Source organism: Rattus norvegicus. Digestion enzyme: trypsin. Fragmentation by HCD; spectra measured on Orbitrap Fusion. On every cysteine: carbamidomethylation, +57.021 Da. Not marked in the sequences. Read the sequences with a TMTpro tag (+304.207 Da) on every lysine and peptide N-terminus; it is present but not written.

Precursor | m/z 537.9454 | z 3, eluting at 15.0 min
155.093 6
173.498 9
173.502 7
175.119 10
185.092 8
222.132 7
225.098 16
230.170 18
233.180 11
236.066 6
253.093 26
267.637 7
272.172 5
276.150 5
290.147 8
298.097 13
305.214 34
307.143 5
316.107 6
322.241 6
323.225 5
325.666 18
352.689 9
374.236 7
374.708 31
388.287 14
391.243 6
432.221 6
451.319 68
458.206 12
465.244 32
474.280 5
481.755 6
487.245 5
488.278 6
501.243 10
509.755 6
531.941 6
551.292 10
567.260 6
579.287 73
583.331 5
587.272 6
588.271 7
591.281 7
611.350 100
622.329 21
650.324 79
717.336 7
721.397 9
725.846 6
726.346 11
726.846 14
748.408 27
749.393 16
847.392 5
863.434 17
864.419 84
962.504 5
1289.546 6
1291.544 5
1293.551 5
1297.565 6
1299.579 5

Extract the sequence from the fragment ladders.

The precursor appears at m/z 537.9454 with charge 3+; its neutral mass is 1610.814 Da.

y ions: C-terminus first, starting mass water plus a proton (19.018):
y1 451.319: +432.301 = K(+304.21)
y2 611.350: +160.031 = C(+57.02)
y3 748.408: +137.058 = H
y4 863.434: +115.026 = D
y5 962.504: +99.070 = V
MH+ exceeds the last y ion by 649.32, corresponding to a gap (residues unknown)

b ladder (N-terminus first), start = proton (1.007):
b1 465.244: +464.237 = C(+57.02) with the terminal +304.21
b2 579.287: +114.043 = N
b3 650.324: +71.037 = A
b4 749.393: +99.069 = V
b5 864.419: +115.026 = D
Interval from the last b ion to the full peptide (MH+ less H2O): 729.39 = a gap (residues unknown)

Match = CNAVDHCK, mass (calc.) = 1610.815 Da.

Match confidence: 99%
Fragment annotation: int DH-CO = 225.10; int DH = 253.09; int HC = 298.10; cleaved tag = 305.21; y(3)++ = 374.71; y(4)++ = 432.22; y(1) = 451.32; b(1) = 465.24; y(5)++ = 481.76; b(6)++ = 501.24; parent-H2O+++ = 531.94; a(2) = 551.29; b(2) = 579.29; y(2) = 611.35; a(3) = 622.33; b(3) = 650.32; a(4) = 721.40; y(3) = 748.41; b(4) = 749.39; b(5)-NH3 = 847.39; y(4) = 863.43; b(5) = 864.42; y(5) = 962.50